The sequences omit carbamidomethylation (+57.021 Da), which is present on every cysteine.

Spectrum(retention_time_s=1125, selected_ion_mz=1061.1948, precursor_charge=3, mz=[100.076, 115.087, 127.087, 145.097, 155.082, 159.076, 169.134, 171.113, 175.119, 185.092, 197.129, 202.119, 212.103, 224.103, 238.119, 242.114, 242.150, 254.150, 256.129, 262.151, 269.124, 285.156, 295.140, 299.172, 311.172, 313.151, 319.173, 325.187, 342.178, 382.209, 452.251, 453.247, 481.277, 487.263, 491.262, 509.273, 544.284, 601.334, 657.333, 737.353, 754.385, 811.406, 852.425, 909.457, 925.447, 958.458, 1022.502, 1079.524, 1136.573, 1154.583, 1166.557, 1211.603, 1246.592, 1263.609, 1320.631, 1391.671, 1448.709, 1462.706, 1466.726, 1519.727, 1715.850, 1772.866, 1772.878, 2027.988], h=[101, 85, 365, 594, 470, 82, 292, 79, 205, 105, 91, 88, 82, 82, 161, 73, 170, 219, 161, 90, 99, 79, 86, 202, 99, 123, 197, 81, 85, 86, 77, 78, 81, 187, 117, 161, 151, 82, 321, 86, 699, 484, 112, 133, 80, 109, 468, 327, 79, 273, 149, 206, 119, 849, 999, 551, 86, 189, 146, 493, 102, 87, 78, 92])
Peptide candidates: no reliable match
Observed mass: 3180.563 Da

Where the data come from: Sample from Equus caballus. Sample conditions: material: superficial digital flexor tendon fascicles; time: 0-1 month. Digestion of the proteins employed trypsin. Instrument of acquisition: Q Exactive.